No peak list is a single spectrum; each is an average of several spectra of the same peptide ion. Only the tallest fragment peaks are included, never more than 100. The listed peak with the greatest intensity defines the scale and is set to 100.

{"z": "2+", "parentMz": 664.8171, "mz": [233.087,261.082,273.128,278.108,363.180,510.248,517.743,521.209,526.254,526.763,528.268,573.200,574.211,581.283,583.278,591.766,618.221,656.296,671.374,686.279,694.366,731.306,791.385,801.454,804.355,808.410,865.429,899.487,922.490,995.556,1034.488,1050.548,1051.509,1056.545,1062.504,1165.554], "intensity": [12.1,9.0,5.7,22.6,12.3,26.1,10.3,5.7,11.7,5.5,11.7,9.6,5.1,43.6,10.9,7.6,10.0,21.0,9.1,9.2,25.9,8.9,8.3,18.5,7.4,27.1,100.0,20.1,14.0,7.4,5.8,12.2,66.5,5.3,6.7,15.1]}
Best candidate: YNWGNLAFDTK, firm, 99%
Modifications: none
Calculated monoisotopic mass: 1327.6197 Da
Cleavages seen: 8 of 10
Protein match: Indole-3-acetaldehyde oxidase (AO2, O23888)
Residues: 901-911
Species: Zea mays
Annotated peaks: 363.180: y3+; 510.248: y4+; 581.283: y5+; 694.366: y6+; 808.410: y7+; 865.429: y8+; 1051.509: y9+; 526.254: y9++; 1165.554: y10+; 583.278: y10++; 278.108: b2+; 521.209: b4+; 791.385: y7-NH3+; 1034.488: y9-NH3+; 517.743: y9-NH3++; 261.082: b2-NH3+; 618.221: b5-NH3+; 731.306: b6-NH3+; 656.296: prec-NH3++; 526.763: y9++ isotope

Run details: The sample under study is from Zea mays. For these spectra the fragmentation method was CID.